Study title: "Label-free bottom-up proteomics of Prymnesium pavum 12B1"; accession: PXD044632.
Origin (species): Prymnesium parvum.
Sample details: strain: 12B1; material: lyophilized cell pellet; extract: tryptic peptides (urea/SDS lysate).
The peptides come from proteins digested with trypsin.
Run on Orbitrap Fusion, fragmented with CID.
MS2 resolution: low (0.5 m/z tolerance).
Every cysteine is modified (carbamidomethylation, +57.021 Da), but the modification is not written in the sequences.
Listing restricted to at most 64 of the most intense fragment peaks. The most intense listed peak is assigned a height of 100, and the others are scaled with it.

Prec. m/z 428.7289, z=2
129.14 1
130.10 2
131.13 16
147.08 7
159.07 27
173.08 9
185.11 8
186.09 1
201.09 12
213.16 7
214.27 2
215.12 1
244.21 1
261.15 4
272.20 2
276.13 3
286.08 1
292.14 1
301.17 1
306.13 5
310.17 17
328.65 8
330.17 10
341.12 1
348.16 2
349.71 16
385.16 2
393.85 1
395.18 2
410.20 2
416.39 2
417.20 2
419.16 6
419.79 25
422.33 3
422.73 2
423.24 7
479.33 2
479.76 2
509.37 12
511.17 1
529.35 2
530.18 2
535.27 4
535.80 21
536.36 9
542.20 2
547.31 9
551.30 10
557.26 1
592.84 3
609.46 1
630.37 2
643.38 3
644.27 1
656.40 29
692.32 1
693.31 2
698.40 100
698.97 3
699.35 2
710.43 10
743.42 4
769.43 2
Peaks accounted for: y1-NH3 at 130.10 | a2 at 131.13 | y1 at 147.08 | b2 at 159.07 | y4++ at 276.13 | b3 at 306.13 | y2 at 310.17 | y5++ at 349.71 | precursor-H2O++ at 419.79 | y3 at 423.24 | b5-H2O at 529.35 | b5 at 547.31 | y4 at 551.30 | y5 at 698.40 | b6 at 710.43 | y6 at 769.43
ID: SAFQLYK, confident
Formula: C41H61N9O11 | Bonds covered: 6 of 6 | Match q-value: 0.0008 | Observed mass: 855.443 Da